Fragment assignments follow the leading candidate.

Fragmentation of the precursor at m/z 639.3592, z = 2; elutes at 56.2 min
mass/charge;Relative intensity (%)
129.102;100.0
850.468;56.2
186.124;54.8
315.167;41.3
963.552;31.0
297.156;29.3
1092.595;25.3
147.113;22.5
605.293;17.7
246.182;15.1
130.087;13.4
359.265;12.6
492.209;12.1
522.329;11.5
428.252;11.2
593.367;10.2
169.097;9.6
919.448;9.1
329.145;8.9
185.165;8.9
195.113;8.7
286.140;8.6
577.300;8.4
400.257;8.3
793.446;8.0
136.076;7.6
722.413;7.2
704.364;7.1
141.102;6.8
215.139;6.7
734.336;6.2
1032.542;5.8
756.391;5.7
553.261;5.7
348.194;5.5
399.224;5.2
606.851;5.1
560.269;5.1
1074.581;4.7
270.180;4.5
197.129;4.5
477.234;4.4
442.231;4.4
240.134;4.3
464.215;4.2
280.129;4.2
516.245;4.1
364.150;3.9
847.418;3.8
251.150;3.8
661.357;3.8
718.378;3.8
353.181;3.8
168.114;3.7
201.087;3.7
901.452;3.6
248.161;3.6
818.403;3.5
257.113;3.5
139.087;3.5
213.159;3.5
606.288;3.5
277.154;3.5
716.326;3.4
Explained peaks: 147.11: y1+; 246.18: y2+; 359.27: y3+; 522.33: y4+; 593.37: y5+; 722.41: y6+; 793.45: y7+; 850.47: y8+; 963.55: y9+; 1092.60: y10+; 186.12: b2+; 315.17: b3+; 428.25: b4+; 756.39: b8+; 919.45: b9+; 1032.54: b10+; 129.10: y1-H2O+; 130.09: y1-NH3+; 1074.58: y10-H2O+; 168.11: b2-H2O+; 169.10: b2-NH3+; 297.16: b3-H2O+; 400.26: a4+; 185.17: int. LV-CO; 201.09: int. AE; 213.16: int. LV; 277.15: int. YL; 329.15: int. GAEA; 348.19: int. AYL; 364.15: int. EAY; 477.23: int. EAYL; 136.08: immonium Y
Ranking: {"GKEIGAEAYLVK": "99%"}
Calculated monoisotopic mass: 1276.7027 Da; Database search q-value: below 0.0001; From protein: CheW-like protein (HCBAA847_2082, A0AAI8QHZ8); Location: 290-301; Precursor neutral mass: 1276.704 Da

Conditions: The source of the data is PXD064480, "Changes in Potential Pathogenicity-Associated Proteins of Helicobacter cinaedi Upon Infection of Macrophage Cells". The specimen is from Helicobacter cinaedi CCUG 18818 = ATCC BAA-847. Experimental condition: strain: ATCC BAA-847. Digestion was done with trypsin. Acquisition was done on Q Exactive HF.